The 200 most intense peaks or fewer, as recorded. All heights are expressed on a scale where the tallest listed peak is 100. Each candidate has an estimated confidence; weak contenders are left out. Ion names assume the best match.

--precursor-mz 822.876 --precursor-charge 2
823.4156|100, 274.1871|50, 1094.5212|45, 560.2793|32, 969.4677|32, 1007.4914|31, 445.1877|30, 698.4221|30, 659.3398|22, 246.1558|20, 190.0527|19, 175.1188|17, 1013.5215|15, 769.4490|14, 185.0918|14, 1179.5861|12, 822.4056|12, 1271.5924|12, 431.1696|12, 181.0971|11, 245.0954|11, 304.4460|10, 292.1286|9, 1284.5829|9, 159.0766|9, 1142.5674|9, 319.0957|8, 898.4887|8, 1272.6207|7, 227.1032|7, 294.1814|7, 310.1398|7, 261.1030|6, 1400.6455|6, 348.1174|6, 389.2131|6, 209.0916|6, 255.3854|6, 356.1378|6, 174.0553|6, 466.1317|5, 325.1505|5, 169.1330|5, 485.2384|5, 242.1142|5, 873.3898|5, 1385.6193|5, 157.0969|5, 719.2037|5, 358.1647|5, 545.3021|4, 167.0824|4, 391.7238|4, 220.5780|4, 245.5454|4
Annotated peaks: y1+ = 175.12, b2-CH4SO+ = 181.10, b2+ = 245.10, y2+ = 274.19, b3-CH4SO+ = 310.14, y3+ = 389.21, y6+ = 698.42, y7+ = 769.45, y8+ = 898.49, y9+ = 1013.52, y10+ = 1142.57, y11+ = 1271.59, y12+ = 1400.65
Assignment: M[Oxidation]PEEEDEAPVLDVR
Match probability: 0.99
Mods: oxidation on M1; Molecular formula: C68H109N17O28S; Matched intensity: 26%; Cleavages seen: 10 of 13; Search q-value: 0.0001; Protein: REST corepressor 1 (RCOR1, Q9UKL0); Location: 467-480; Taxon: Homo sapiens

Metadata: Sample organism: Homo sapiens. Recorded for this sample: material: cells; extract: streptavidin pull-down of biotinylated proteins. Proteolytic enzyme: trypsin. The mass spectrometer used for acquisition was Q Exactive HF. Where isotope peaks gave a fragment's charge, it was converted to its singly charged m/z.